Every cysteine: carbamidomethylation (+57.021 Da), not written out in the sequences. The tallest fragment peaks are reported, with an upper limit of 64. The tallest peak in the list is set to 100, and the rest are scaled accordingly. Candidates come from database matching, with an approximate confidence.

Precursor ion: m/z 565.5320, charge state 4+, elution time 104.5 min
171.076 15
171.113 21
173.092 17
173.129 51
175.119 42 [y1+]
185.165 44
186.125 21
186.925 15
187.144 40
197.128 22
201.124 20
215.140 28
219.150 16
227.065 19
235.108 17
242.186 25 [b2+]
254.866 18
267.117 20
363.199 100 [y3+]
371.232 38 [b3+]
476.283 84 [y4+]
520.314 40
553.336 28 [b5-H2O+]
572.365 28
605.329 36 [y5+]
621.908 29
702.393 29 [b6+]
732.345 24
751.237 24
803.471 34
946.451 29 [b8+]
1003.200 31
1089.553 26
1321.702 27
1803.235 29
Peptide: KLELSMEDFNRYQELSTR
Confidence: probable
Alternatives: none found
PTMs: none
Formula: C97H155N27O33S
Calculated mass: 2258.1001 Da
Share of listed intensity explained: 38%
Bonds covered: 8 of 17

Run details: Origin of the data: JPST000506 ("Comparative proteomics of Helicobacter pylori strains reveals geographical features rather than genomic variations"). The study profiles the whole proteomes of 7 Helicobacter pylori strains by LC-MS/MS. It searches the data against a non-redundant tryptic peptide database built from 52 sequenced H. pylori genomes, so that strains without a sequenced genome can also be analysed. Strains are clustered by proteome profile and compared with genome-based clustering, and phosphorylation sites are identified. The digestion used trypsin.